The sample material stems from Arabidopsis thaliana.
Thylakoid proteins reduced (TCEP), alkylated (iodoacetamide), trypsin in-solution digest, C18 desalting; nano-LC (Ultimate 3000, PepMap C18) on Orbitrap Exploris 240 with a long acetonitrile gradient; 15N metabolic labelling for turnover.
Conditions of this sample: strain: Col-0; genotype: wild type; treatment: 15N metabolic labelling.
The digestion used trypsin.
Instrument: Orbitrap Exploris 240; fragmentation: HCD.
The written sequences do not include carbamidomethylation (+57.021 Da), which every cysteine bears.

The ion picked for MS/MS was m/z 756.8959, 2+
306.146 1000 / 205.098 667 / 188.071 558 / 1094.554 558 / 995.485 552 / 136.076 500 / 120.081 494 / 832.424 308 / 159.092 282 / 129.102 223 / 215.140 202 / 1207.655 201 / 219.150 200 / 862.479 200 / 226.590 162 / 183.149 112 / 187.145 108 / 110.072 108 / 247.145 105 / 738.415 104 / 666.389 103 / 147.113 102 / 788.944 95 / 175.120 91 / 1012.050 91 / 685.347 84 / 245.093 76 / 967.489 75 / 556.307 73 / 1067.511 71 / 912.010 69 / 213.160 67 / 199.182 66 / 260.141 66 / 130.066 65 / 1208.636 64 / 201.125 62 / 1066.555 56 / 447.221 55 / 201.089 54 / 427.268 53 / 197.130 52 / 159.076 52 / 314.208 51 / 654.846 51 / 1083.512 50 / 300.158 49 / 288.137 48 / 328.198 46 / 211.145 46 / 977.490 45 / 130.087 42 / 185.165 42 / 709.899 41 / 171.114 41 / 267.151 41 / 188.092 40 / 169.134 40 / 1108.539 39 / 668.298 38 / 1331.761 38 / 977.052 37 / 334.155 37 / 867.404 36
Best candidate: KAQVEEFYVITW 0.99
Mods: none
Calculated mass: 1511.7660 Da
Explained peaks:
imm(F)	120.081
imm(Y)	136.076
imm(W)	159.092
VI-CO internal	185.165
IT-CO internal	187.145
IT-H2O internal	197.130
y(1)	205.098
VI internal	213.160
IT internal	215.140
y(2)-H2O	288.137
y(2)	306.146
VIT internal	314.208
b(3)	328.198
b(4)	427.268
b(5)	556.307
b(11)(2+)	654.846
b(6)	685.347
b(7)	832.424
a(8)	967.489
b(8)	995.485
a(9)	1066.555
b(9)	1094.554